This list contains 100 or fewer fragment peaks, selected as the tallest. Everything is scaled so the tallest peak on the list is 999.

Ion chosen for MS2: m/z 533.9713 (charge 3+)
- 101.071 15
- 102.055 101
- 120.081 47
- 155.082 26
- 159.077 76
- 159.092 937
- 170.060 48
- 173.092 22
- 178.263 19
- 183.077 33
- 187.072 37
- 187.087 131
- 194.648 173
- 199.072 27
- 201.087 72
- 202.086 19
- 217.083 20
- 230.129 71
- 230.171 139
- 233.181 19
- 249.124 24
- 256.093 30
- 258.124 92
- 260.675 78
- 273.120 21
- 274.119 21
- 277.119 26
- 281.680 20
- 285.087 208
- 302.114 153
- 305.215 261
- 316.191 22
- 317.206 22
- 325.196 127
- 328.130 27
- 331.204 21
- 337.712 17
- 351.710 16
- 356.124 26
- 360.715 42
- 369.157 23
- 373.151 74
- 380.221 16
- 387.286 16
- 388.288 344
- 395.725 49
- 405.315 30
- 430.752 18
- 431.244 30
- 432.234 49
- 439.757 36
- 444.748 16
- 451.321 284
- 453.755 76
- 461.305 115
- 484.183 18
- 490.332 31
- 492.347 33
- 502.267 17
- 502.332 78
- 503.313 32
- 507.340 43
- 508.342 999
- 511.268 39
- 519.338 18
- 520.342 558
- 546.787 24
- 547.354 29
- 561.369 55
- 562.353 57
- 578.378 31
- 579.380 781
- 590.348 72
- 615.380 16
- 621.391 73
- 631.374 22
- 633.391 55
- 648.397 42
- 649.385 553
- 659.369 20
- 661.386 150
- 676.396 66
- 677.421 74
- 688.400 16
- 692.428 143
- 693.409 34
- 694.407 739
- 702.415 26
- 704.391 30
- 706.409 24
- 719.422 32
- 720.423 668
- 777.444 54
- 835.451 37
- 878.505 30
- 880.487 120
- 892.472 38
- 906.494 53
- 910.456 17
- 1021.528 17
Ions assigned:
- 102.055: imm E
- 159.077: int(DA-28)
- 159.092: imm W
- 173.092: int(EA-28)
- 183.077: int(EA-18)
- 187.072: int(DA)
- 201.087: int(EA)
- 230.129: int(AW-28)
- 258.124: int(AW)
- 260.675: b2(2+)
- 274.119: int(WD-28)
- 281.680: y3-17(2+)
- 302.114: int(WD)
- 305.215: intact tag
- 316.191: b3-18(2+)
- 325.196: b3(2+)
- 351.710: b4-18(2+)
- 360.715: b4(2+)
- 373.151: int(AWD)
- 432.234: y5-17(2+)
- 444.748: b5-18(2+)
- 451.321: y1
- 453.755: b5(2+)
- 490.332: y2-18
- 492.347: a2
- 502.267: b6-18(2+)
- 502.332: b2-18
- 503.313: b2-17
- 508.342: y2
- 511.268: b6(2+)
- 520.342: b2
- 546.787: b7(2+)
- 561.369: y3-18
- 562.353: y3-17
- 579.380: y3
- 615.380: int(K(tmtpro)EA-18)
- 621.391: a3
- 631.374: b3-18
- 633.391: int(K(tmtpro)EA)
- 649.385: b3
- 676.396: y4-18
- 692.428: a4
- 694.407: y4
- 702.415: b4-18
- 720.423: b4
- 878.505: a5
- 880.487: y5
- 906.494: b5
- 1021.528: b6
Proposed peptides:
1) SK(tmtpro)EAWDAGK(tmtpro): 99%
PTMs: a TMTpro tag on K2 and a TMTpro tag on K9
Formula: C59[13C]14H116N14[15N]4O21
Calculated monoisotopic mass: 1598.8914 Da
Error: +0.4 ppm
Matched intensity: 76%
Bond coverage: 7 of 8
From protein: Acetyl-CoA acetyltransferase, mitochondrial (Acat1, Q8QZT1)
Protein positions: 219-227
Neutral mass: 1598.892 Da

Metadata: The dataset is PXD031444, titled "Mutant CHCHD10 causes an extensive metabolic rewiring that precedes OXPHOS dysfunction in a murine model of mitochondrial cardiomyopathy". The biological source of the sample is Mus musculus. Experimental condition: material: heart. Digestion: trypsin. Instrument and fragmentation method: Orbitrap Fusion Lumos, HCD.